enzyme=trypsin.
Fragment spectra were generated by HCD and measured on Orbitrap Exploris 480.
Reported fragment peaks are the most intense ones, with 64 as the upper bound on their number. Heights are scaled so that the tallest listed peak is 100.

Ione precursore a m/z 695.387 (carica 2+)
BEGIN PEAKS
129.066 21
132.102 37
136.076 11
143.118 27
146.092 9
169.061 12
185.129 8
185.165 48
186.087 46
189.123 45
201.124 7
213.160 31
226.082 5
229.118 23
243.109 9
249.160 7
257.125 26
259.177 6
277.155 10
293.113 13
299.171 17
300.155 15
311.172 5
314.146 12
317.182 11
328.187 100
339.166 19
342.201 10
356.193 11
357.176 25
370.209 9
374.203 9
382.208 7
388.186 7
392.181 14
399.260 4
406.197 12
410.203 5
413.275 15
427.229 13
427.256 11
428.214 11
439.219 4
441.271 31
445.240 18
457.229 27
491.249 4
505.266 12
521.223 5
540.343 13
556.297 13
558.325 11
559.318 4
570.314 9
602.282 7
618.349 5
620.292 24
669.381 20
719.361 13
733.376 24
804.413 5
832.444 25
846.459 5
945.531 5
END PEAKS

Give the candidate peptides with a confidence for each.
IVDLVEYIAGQGL (0.99)

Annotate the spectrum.
y1 at 132.102, y2 at 189.123, y3 at 317.182, y4 at 374.203, y5 at 445.240, y6 at 558.325, b2 at 213.160, b3 at 328.187, b4 at 441.271, b5 at 540.343, b6 at 669.381, b7 at 832.444, b8 at 945.531, y3-H2O at 299.171, y3-NH3 at 300.155, y4-H2O at 356.193, y4-NH3 at 357.176, y5-NH3 at 428.214, a2 at 185.165, a4 at 413.275, int. AG at 129.066, int. IA at 185.129, int. GQ at 186.087, int. DL-CO at 201.124, int. DL at 229.118, int. GQG at 243.109, int. YI-CO at 249.160, int. AGQ at 257.125, int. YI at 277.155, int. EY at 293.113, int. AGQG at 314.146, int. LVE at 342.201, int. IAGQ at 370.209, int. EYI-H2O at 388.186, int. VEY at 392.181, int. EYI at 406.197, int. VDLV at 427.256, int. DLVE at 457.229, int. LVEY at 505.266, immonium Y at 136.076

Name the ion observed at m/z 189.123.
m/z 189.123 is identified as y2, representing the last 2 residues (GL), charge 1+.